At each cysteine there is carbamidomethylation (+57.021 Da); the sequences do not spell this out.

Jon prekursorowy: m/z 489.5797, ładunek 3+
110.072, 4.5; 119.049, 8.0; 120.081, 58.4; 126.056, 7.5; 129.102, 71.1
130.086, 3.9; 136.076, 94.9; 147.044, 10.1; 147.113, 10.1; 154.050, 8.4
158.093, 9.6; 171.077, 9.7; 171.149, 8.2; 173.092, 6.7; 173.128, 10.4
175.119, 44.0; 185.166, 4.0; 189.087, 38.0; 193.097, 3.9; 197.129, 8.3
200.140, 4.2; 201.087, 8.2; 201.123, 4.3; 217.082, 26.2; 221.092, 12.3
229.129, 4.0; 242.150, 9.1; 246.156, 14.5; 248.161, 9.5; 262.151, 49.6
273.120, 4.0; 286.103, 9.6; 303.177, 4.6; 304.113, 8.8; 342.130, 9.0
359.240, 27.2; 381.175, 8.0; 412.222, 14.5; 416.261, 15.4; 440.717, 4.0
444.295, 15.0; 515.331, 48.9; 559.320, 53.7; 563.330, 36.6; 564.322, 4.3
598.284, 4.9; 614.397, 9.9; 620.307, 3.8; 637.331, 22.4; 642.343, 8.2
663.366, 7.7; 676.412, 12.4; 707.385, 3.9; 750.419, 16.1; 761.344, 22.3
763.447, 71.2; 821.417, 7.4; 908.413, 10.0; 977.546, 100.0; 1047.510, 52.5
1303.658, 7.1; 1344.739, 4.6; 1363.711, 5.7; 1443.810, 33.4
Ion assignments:
175.119: y1 +R
246.156: y2 +A
359.240: y3 +I
559.320: y5 +AE
821.417: y7 +DF
1047.510: y9 +PE
1303.658: y12 +GAK
221.092: b2 +YG
761.344: b7
381.175: b7++
908.413: b8 +F
158.093: y1-NH3
229.129: y2-NH3
193.097: a2
342.130: int(PED)
120.081: imm F
136.076: imm Y
Best candidate: YGAKPEDFAEIAR
Posterior probability: 0.99
Formula: C66H99N17O21 | Calculated monoisotopic mass: 1465.7201 Da | Error: -2.0 ppm | Backbone bonds with an ion: 9 of 12 | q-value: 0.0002 | Protein: propanoyl-CoA C-acyltransferase (SMACR_08249, A0A8S8ZMG0) | Residues the ladder does not order: A3-K4, P5-E6, A9-E10

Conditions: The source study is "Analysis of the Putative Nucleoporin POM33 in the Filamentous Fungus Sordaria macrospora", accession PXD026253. Taxonomy: Sordaria macrospora. Experimental condition: material: mycelium; medium: biomalt maize medium (BMM), liquid; time: 3 days growth; extract: anti-TagRFP-T pulldown, in-gel tryptic digest. Digestion was done with trypsin. Acquisition instrument: Q Exactive HF. Fragments with a clear isotope pattern were recalculated as singly charged ions.